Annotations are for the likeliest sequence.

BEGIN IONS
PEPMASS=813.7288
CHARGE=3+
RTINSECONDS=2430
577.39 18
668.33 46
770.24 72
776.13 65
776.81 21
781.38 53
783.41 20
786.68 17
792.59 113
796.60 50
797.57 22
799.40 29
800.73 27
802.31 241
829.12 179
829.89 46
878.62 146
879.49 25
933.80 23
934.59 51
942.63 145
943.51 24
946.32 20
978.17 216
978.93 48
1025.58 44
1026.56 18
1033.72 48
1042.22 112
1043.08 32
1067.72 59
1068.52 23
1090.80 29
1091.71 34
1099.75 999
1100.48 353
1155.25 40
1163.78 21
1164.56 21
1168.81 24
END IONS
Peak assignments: 668.33 is y6+, 781.38 is y7+, 829.12 is y15++, 878.62 is y16++, 942.63 is y17++, 978.17 is y18++, 1042.22 is y19++, 1099.75 is y20++, 1163.78 is y21++, 783.41 is b7+
ID: IQDQAQVGGM[Oxidation]LEKDELYDTAAK
P(correct): 99%
PTMs: oxidation on M10
Chemical formula: C103H167N27O39S
Precursor error: +0.4 ppm
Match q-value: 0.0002
Measured neutral mass: 2438.165 Da
Order taken from the database: G8-E15, Y17-K22

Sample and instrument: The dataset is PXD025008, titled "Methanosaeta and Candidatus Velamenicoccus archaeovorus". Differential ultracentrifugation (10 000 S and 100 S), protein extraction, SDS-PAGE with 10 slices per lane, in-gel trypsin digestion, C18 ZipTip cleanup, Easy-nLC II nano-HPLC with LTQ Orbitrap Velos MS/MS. Digest: trypsin. Precursors were fragmented using CID; instrument: LTQ Orbitrap Velos. Low-resolution MS/MS; allow 0.5 m/z on fragment masses.